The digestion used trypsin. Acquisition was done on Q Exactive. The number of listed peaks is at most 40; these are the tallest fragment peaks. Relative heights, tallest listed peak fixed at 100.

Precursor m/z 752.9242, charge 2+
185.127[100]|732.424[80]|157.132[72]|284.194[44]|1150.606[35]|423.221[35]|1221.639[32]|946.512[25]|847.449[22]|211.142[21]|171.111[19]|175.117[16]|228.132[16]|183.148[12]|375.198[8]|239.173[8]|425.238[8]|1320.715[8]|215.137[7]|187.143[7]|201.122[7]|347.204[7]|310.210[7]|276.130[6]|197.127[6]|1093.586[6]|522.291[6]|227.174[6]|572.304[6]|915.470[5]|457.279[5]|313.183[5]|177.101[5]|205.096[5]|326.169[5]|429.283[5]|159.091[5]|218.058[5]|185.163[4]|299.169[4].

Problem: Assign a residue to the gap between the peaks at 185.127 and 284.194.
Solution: Gap of 99.067 observed, consistent with residue mass 99.068 for valine (V).

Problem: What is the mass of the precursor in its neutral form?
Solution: (m/z − 1.00728) × 2 = 1503.834 Da.

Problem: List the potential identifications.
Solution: AIVAGFVDPLVFEK
Probability: 99%
Alternative assignments: none

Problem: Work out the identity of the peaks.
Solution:
157.132	a2
171.111	internal VA
177.101	internal GF-28
183.148	internal PL-28
185.127	b2
205.096	internal GF
211.142	internal PL
228.132	internal VAG
276.130	internal AGF
284.194	b3
310.210	internal PLV
326.169	internal DPL
375.198	internal VAGF
423.221	y3
425.238	internal VDPL
457.279	internal PLVF
522.291	y4
732.424	y6
847.449	y7
946.512	y8
1093.586	y9
1150.606	y10
1221.639	y11
1320.715	y12